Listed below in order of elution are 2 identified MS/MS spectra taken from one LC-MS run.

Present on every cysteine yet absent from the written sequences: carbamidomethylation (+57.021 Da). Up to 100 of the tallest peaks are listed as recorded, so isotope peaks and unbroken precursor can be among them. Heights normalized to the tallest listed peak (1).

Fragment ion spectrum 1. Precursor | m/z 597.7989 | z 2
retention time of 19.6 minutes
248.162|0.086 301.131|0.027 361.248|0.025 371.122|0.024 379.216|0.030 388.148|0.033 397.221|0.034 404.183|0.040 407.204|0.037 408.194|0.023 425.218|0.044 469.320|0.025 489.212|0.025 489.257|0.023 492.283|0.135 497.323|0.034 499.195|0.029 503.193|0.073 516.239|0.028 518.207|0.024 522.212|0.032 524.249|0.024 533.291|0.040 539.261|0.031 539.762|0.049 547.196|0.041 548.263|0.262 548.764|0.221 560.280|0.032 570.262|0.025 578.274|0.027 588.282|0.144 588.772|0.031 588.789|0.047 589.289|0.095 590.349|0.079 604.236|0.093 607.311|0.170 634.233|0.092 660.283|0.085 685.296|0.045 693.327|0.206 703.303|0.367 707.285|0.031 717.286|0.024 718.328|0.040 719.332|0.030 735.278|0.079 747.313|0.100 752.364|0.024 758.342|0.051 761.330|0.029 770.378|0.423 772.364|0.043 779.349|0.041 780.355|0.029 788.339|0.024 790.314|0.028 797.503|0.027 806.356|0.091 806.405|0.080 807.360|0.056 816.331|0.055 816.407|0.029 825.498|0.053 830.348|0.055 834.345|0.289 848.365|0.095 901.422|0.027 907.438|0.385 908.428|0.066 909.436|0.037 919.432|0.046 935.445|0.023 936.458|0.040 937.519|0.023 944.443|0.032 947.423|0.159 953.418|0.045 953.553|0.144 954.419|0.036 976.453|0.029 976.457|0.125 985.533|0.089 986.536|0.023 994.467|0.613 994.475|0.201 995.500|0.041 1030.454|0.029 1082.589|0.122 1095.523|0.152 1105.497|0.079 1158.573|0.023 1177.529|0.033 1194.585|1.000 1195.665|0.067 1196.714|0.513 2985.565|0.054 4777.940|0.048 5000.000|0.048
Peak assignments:
* 1194.585 = prec
* 994.467 = y8
* 770.378 = y6
* 907.438 = y7
* 703.303 = b6
* 834.345 = b7
* 548.263 = y9^2+
* 548.764 = y9^2+ isotope
* 607.311 = y5
* 947.423 = b8
* 1095.523 = y9
* 588.282 = b5
* 492.283 = y4
* 976.457 = y8-18
* 589.289 = b5 isotope
* 806.356 = a7
* 248.162 = y2
* 503.193 = int. SHYD
* 807.360 = a7 isotope
* 816.331 = b7-18
* 919.432 = a8
* 685.296 = b6-18
* 425.218 = b4
* 547.196 = int. HYDM
* 407.204 = b4-18
* 397.221 = a4
* 539.261 = y9-18^2+
* 1030.454 = b9-18
* 301.131 = int. HY
* 361.248 = y3
* 489.212 = int. TSHY
* 570.262 = b5-18
* 752.364 = y6-18
Proposed peptide: VTSHYDMLTK - near certain
Error: +6.8 ppm
Share of listed intensity explained: 58%
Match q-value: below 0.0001

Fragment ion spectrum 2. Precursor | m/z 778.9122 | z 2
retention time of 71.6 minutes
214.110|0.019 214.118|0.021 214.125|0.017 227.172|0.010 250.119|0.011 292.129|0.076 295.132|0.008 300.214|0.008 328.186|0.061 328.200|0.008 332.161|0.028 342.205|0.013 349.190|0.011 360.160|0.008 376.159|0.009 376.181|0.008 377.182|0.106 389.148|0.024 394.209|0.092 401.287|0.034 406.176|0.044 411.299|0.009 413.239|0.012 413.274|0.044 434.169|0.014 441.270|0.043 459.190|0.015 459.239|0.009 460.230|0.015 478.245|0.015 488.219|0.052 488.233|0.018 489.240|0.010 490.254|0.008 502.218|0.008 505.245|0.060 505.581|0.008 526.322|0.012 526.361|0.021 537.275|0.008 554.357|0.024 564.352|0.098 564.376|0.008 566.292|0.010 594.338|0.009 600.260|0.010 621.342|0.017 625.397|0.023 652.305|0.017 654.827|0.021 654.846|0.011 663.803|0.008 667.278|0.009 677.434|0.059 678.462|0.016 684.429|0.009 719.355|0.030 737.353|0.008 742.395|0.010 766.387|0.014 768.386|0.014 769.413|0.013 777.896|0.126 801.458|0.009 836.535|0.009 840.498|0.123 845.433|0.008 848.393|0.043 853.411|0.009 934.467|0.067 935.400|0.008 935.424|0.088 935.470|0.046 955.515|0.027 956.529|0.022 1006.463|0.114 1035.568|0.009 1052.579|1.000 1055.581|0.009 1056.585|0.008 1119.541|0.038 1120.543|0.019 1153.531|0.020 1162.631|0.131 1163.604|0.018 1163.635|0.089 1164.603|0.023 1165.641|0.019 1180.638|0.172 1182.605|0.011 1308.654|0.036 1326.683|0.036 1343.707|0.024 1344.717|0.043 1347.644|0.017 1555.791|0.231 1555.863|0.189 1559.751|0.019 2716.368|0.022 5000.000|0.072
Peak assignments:
* 1052.579 = y8
* 1180.638 = y9
* 1162.631 = y9-18
* 840.498 = y6
* 377.182 = b3
* 564.352 = y4
* 1163.635 = y9-18 isotope
* 292.129 = int. YQ
* 505.245 = b4
* 677.434 = y5
* 488.219 = b4-17
* 406.176 = int. NYQ
* 1326.683 = y10-17
* 401.287 = y3
* 955.515 = y7
* 1343.707 = y10
* 1164.603 = y9-17 isotope
* 214.118 = b2
* 1163.604 = y9-17
* 349.190 = a3
* 360.160 = b3-17
Proposed peptide: VNYQPDYIYLLR - near certain
Error: +4.1 ppm
Share of listed intensity explained: 50%
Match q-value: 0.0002

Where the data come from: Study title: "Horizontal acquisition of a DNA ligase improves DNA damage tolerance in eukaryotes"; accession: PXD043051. The sample was prepared from Adineta vaga. Soluble protein extraction by Dounce lysis, dialysis, FASP tryptic digestion, nanoUHPLC (C18 25 cm) on timsTOF Pro (Bruker) nanoLC-MS/MS. The sample: material: whole animal soluble protein extract. Proteolytic enzyme: trypsin. These spectra were measured on timsTOF Pro.